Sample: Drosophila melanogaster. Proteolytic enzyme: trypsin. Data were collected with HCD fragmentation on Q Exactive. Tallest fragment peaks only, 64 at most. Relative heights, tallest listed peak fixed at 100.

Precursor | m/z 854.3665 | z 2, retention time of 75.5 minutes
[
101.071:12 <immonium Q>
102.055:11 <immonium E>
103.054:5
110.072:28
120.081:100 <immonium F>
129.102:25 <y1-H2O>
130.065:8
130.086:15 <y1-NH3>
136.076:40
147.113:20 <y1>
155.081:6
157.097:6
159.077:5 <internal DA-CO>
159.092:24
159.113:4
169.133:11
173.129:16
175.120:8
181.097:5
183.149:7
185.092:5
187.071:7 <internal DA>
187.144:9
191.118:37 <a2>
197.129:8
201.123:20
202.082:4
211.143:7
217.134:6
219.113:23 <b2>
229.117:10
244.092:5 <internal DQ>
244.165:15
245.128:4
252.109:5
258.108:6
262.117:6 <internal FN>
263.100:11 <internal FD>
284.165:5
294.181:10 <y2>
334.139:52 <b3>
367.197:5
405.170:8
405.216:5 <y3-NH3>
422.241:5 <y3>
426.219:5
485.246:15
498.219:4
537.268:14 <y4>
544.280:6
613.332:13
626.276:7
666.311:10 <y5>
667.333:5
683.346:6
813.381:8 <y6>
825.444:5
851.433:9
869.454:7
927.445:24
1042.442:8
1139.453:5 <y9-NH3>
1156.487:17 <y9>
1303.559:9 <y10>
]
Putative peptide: AFDAFNDNFEDQFK - 99%
Modifications: none; Bonds covered: 10 of 13; Source protein: Epidermal growth factor receptor pathway substrate clone 15, isoform A (Eps-15, Q9W111); Position in protein: 1162-1175; Species: Drosophila melanogaster; Measured neutral mass: 1706.718 Da; Residues the ladder does not order: A1-F2, N6-N8